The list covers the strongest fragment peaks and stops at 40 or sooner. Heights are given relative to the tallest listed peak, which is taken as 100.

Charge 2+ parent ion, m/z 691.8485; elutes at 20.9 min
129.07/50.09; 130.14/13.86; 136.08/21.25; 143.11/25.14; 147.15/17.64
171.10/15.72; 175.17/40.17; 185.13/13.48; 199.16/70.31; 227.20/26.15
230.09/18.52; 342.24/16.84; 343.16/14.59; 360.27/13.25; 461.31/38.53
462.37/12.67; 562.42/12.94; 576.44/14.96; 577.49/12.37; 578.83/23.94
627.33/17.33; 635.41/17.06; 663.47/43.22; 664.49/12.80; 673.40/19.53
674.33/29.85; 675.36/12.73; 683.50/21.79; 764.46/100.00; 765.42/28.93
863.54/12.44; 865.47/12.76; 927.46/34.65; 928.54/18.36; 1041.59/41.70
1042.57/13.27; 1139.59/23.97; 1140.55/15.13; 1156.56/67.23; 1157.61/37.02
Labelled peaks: imm(Y) (136.08), y1 (175.17), a2 (199.16), b2 (227.20), b3 (342.24), y3 (360.27), y4 (461.31), y4 M+1 (462.37), y5 (576.44), y10++ (578.83), y11++ (635.41), y6 (663.47), y6 M+1 (664.49), y7 (764.46), y7 M+1 (765.42), y8 (927.46), y8 M+1 (928.54), y9 (1041.59), y9 M+1 (1042.57), y10-NH3 (1139.59), y10-NH3 M+1 (1140.55), y10 (1156.56), y10 M+1 (1157.61)
Possible peptides: {"LLDNYTSDTGKR": "confident"}
Elemental formula: C58H95N17O22
Theoretical neutral mass: 1381.6838 Da
Precursor error: -0.9 ppm
Cleavages seen: 10 of 11
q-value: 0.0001
From protein: Uridylate-specific endoribonuclease (A0A913YA47)
Measured neutral mass: 1381.682 Da
Residues the ladder does not order: G10-K11

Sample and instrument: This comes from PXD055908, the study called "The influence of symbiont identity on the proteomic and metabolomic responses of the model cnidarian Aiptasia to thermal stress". The sample was sourced from Exaiptasia diaphana. Protease: trypsin. The instrument was Orbitrap Fusion Lumos, and the fragmentation method was HCD. Expect fragment mass errors of up to 0.5 m/z.